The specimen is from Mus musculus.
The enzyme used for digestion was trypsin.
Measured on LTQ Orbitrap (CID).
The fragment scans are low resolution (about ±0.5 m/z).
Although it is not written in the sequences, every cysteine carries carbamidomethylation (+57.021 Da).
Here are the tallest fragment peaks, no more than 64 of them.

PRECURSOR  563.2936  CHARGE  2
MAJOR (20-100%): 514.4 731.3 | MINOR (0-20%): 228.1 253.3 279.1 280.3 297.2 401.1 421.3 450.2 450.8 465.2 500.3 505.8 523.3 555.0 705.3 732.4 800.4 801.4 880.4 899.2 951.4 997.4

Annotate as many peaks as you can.
228.1 b2
297.2 b3-H3PO4
514.4 precursor-H3PO4++
555.0 precursor-NH3++
731.3 y7
732.4 y7 M+1
800.4 y8-H3PO4
801.4 y8-H3PO4 M+1
951.4 b9

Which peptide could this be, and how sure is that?
KVS[+79.9663]PGGVFVR, probability 99%

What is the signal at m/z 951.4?
Identity of m/z 951.4: b9 - the first 9 residues (KVSPGGVFV), charge 1+.